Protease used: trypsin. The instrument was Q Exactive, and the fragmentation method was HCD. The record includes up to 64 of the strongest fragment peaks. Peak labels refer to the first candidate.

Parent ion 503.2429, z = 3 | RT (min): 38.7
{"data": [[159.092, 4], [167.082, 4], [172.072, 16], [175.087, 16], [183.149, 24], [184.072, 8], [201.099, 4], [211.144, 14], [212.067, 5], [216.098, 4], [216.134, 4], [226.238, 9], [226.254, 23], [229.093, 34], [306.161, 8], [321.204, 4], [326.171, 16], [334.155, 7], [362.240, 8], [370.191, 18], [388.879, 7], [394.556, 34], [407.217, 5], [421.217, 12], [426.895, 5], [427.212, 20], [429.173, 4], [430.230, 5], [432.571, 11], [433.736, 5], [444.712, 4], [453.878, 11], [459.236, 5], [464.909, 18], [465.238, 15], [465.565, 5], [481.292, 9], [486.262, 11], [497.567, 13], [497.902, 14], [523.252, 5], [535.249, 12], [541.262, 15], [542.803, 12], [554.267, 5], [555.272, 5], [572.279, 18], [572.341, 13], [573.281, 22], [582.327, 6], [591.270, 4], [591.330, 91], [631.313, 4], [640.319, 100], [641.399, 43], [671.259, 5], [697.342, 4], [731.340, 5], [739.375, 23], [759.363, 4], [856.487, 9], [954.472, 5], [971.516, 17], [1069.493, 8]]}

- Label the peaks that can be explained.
  * 172.072 = internal GN
* 183.149 = internal PL-CO
* 201.099 = a3
* 211.144 = internal PL
* 212.067 = b3-NH3
* 216.098 = internal SQ
* 216.134 = internal SK
* 229.093 = b3
* 321.204 = y6-H3PO4²⁺
* 326.171 = internal PLD
* 362.240 = y3
* 370.191 = y6²⁺
* 421.217 = b5-H2O
* 427.212 = y11³⁺
* 486.262 = y9-H3PO4²⁺
* 497.567 = parent-NH3³⁺
* 497.902 = parent-NH3³⁺+i
* 535.249 = y9²⁺
* 541.262 = internal PLDSQ
* 542.803 = y10-H3PO4²⁺
* 591.330 = y11-H3PO4²⁺
* 631.313 = y11-H2O²⁺
* 640.319 = y11²⁺
* 641.399 = y6-H3PO4
* 697.342 = y12²⁺
* 739.375 = y6
* 856.487 = y8-H3PO4
* 954.472 = y8
* 971.516 = y9-H3PO4
* 1069.493 = y9

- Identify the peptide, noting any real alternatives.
  GGNPLDSQPS(ph)ISKK (85%); or GGNPLDSQPSIS(ph)KK (15%)
Same sequence; the site is what is uncertain.